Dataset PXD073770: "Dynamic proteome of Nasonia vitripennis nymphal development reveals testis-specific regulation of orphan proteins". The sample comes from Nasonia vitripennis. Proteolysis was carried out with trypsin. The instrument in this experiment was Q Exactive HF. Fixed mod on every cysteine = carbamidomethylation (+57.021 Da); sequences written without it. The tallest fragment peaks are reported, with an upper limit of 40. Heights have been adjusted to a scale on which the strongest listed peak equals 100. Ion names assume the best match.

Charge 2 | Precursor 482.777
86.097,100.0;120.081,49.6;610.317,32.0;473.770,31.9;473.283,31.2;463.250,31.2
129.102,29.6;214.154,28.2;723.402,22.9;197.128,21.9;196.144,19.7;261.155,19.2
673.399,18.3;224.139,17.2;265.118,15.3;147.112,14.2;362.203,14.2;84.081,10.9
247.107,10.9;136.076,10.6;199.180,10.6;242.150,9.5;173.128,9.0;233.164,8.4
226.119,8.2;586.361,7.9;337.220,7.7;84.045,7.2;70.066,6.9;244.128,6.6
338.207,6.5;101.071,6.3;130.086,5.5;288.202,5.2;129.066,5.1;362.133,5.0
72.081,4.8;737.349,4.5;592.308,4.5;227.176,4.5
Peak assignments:
- 147.112: y1 +K
- 261.155: y2 +N
- 362.203: y3 +T
- 463.250: y4 +T
- 610.317: y5 +F
- 723.402: y6 +L
- 242.150: b2 +QL
- 129.102: y1-H2O
- 130.086: y1-NH3
- 244.128: y2-NH3
- 592.308: y5-H2O
- 224.139: b2-H2O
- 337.220: b3-H2O
- 338.207: b3-NH3
- 101.071: a1
- 214.154: a2
- 473.770: prec-H2O(2+)
- 199.180: internal LL-CO
- 227.176: internal LL
- 84.045: immonium Q-NH3
- 84.081: immonium K-NH3
- 86.097: immonium L/I
- 120.081: immonium F
Leading candidate: QLLFTTNK
Estimated confidence: 0.99
Modified residues: none; Molecular formula: C44H73N11O13; Monoisotopic mass: 963.5389 Da; Share of listed intensity explained: 71%; Cleavages seen: 6 of 7; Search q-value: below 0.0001; Protein's organism: Nasonia vitripennis; Neutral mass: 963.539 Da